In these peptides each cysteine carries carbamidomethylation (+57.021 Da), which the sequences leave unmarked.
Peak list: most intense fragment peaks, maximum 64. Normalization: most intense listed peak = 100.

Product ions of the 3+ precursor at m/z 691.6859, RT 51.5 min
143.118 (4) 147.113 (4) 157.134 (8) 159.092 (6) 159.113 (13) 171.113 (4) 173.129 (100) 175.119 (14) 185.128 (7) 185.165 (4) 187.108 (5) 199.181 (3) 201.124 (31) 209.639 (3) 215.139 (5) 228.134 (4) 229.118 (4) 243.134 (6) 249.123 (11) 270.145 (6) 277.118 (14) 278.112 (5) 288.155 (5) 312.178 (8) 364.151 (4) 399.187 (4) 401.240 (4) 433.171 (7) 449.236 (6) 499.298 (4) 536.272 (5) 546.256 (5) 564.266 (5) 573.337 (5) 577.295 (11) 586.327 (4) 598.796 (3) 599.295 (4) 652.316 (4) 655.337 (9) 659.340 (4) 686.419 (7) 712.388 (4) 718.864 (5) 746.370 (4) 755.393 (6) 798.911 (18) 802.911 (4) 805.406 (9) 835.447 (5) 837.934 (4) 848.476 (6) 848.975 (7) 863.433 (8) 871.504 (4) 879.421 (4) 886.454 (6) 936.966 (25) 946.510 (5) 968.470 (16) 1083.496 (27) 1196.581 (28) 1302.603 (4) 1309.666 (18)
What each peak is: 173.13 a(2), 201.12 b(2), 1196.58 y(9), 1083.50 y(8), 936.97 y(15)^2+, 1309.67 y(10), 798.91 y(13)^2+, 968.47 y(7), 277.12 int(FE), 175.12 y(1), 577.30 y(4), 249.12 int(FE-CO), 655.34 y(10)^2+, 805.41 y(6), 312.18 y(2), 863.43 y(14)^2+, 270.15 int(SSI-H2O), 449.24 y(3), 755.39 y(12)^2+, 536.27 a(5), 288.16 int(SSI), 546.26 b(5)-H2O, 564.27 b(5), 229.12 int(ID), 746.37 b(7)-H2O, 401.24 int(SSII), 599.30 y(9)^2+ isotope, 364.15 int(FES), 598.80 y(9)^2+
Best candidate: TVFESSIIIDYLDQHHR 0.99
Mods: none
Formula: C93H141N25O29
Calculated mass: 2072.0327 Da
Mass error: +1.5 ppm
Share of listed intensity explained: 70%
Cleavages seen: 13 of 16
From protein: Glutathione S-transferase (H16_B2514, Q0JY78)
Neutral mass: 2072.036 Da

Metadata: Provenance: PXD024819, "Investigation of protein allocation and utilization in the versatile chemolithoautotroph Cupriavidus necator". Organism(s): Cupriavidus necator H16. Recorded for this sample: strain: H16 (DSM 428); genome: GCA_000009285.2; material: whole cells; setting: chemostat steady state; medium: minimal medium, ammonium limitation (fructose carbon source); dilution rate: 0.20 per hour. Digested with trypsin. Mass spectrometer: Q Exactive HF. Fragmentation method: HCD.